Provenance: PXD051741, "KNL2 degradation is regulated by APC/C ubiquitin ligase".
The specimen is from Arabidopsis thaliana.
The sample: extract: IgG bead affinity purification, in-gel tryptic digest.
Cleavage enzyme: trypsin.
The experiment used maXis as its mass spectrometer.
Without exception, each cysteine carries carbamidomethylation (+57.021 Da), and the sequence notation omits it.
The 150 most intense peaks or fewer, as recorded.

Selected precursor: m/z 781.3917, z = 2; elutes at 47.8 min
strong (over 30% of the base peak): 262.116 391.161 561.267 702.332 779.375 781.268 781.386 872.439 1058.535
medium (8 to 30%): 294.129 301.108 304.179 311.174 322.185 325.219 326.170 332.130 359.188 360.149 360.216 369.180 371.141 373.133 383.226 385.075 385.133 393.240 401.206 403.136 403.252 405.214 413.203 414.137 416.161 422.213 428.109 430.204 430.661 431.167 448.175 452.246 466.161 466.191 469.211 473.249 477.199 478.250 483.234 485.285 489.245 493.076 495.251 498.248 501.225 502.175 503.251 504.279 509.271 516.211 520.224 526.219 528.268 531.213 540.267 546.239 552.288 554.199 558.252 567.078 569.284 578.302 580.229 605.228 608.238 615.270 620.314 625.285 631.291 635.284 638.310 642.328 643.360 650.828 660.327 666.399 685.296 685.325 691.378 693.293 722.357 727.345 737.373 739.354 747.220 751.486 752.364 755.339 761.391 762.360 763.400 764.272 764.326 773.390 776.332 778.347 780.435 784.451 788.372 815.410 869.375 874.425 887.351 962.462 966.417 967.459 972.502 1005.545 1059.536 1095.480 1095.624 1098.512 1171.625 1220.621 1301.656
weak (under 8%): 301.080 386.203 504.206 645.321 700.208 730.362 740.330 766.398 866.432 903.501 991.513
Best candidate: NFELSVGIQHDFR
Match probability: 99%
Also possible: -
Modified residues: none; Formula: C70H104N20O21; Calculated mass: 1560.7685 Da; Mass error: +0.2 ppm; Bond coverage: 7 of 12; Neutral mass: 1560.769 Da; Order not fixed by the main ion series: N1-F2, S5-V6, Q9-D11, F12-R13
Labelled peaks:
mz,ion
322.19,y2
702.33,y5
815.41,y6
872.44,y7
1058.54,y9
1171.63,y10
650.83,y11(2+)
262.12,b2
391.16,b3
304.18,y2-18
685.30,y5-17
642.33,y11-17(2+)
685.33,b12-18(2+)
781.39,parent(2+)
1059.54,y9 M+1